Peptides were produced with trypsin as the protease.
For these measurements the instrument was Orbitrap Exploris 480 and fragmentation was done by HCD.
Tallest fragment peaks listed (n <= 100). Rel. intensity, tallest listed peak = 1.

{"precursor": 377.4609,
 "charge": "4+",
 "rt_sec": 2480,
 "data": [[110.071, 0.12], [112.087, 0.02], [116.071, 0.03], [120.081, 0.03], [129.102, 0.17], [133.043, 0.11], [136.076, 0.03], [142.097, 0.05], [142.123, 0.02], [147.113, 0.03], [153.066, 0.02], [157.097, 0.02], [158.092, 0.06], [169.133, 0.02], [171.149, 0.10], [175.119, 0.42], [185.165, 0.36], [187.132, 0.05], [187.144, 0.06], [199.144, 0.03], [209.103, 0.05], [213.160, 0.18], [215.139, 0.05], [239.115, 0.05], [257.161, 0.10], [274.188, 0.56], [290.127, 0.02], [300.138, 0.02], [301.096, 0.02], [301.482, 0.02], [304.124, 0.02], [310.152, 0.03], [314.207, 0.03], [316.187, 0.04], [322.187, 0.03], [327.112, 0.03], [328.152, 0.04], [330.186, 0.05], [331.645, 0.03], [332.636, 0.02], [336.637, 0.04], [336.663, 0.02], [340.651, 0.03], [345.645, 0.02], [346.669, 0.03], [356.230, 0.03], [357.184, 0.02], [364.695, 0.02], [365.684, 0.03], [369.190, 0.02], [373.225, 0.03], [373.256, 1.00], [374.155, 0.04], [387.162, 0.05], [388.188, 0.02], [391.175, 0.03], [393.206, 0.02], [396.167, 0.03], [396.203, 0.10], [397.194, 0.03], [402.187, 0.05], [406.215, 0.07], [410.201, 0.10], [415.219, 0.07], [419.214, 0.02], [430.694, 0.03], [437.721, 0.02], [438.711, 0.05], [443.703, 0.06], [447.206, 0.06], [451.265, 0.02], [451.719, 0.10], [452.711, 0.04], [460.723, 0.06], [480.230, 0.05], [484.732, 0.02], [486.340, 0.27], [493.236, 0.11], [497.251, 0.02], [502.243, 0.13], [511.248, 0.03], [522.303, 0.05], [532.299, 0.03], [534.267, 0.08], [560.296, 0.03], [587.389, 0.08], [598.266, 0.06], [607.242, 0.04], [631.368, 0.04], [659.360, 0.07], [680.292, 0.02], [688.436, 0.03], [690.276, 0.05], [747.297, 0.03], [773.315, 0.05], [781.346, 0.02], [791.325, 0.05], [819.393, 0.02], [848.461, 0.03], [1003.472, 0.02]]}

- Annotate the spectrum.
  110.071 is immonium H; 112.087 is immonium R-NH3; 133.043 is immonium C(cam); 158.092 is y(1)-NH3; 171.149 is int VV-CO; 175.119 is y(1); 185.165 is a(2); 187.132 is y(3)++; 187.144 is int LT-CO; 199.144 is int VV; 209.103 is int HA; 213.160 is b(2); 215.139 is int LT; 239.115 is int TH; 257.161 is y(2)-NH3; 274.188 is y(2); 310.152 is int THA; 314.207 is b(3); 316.187 is int TTI; 330.186 is b(6)++; 356.230 is y(3)-NH3; 373.256 is y(3); 410.201 is b(7)++; 447.206 is int THAH; 451.265 is b(4); 451.719 is b(8)-H2O++; 460.723 is b(8)++; 486.340 is y(4); 502.243 is b(9)-H2O++; 511.248 is b(9)++; 522.303 is b(5); 587.389 is y(5); 631.368 is a(6); 659.360 is b(6); 688.436 is y(6); 819.393 is b(7); 848.461 is y(7); 1003.472 is b(9)-H2O

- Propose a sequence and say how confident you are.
  VLTHAHC[+57.0215]TTIVVR (0.99)